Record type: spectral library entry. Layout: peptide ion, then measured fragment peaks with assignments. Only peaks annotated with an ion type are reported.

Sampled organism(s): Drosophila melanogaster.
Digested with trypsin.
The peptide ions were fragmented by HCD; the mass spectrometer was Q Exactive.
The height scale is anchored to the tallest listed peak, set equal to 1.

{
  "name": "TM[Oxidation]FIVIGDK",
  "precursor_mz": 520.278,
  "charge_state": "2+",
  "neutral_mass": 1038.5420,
  "mz": [120.081,129.102,130.086,147.112,185.091,249.090,262.139,319.160,360.227,396.156,432.244,531.312,644.397,791.465],
  "y": [1.00,0.79,0.32,0.72,0.49,0.64,0.16,0.66,0.36,0.25,0.83,0.52,0.38,0.77],
  "annotation": ["imm(F)","y1-H2O","y1-NH3","y1","b2-CH4SO","b2","y2","y3","int FIV","b3","y4","y5","y6","y7"]
}
Chance of being right: 99%

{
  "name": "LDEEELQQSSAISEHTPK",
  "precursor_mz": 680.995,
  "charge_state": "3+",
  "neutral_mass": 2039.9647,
  "mz": [101.071,102.055,110.071,129.102,130.086,147.113,201.123,229.118,244.165,345.212,358.162,370.127,374.119,388.136,503.160,616.240,648.317,698.346,811.432,882.469,969.499,1056.529,1167.565,1184.589],
  "y": [0.57,0.46,0.91,0.74,0.34,0.45,0.83,1.00,0.55,0.25,0.20,0.28,0.27,0.24,0.30,0.21,0.32,0.58,0.25,0.23,0.34,0.57,0.18,0.28],
  "annotation": ["imm(Q)","imm(E)","imm(H)","y1-H2O","y1-NH3","y1","a2","b2","y2","y3","b3","int EEE-H2O","int DEE","int EEE","int DEEE","b5","y12-NH3++","y6","y7","y8","y9","y10","y11-NH3","y11"]
}
Chance of being right: 99%

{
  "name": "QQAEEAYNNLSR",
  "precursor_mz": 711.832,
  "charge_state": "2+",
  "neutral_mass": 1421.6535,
  "mz": [101.071,102.055,136.076,158.092,175.119,239.114,240.097,257.124,262.151,310.150,311.134,330.130,440.174,489.278,603.322,638.800,702.829,766.384,837.425,966.463,1095.506,1166.542],
  "y": [0.43,0.27,0.37,0.20,0.84,0.59,0.85,0.24,0.30,0.20,0.64,0.24,0.19,0.23,0.40,0.18,1.00,0.65,0.85,0.75,0.53,0.96],
  "annotation": ["a1","imm(E)","imm(Y)","y1-NH3","y1","b2-H2O","b2-NH3","b2","y2","b3-H2O","b3-NH3","int AEE","b4-NH3","y4","y5","y11-H2O++","prec-H2O++","y6","y7","y8","y9","y10"]
}
Chance of being right: 99%

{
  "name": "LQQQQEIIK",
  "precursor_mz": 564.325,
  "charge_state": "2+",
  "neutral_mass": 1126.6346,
  "mz": [101.071,102.055,129.102,130.086,147.113,225.123,242.150,260.197,373.281,498.778,502.323,613.350,630.386,741.418,758.440,869.476,886.499,997.531],
  "y": [0.43,0.38,1.00,0.54,1.00,0.38,0.84,0.44,0.20,0.29,0.21,0.19,0.22,0.23,0.30,0.50,0.65,0.25],
  "annotation": ["imm(Q)","imm(E)","y1-H2O","y1-NH3","y1","b2-NH3","b2","y2","y3","y8-H2O++","y4","y5-NH3","y5","y6-NH3","y6","y7-NH3","y7","y8-NH3"]
}
Chance of being right: 99%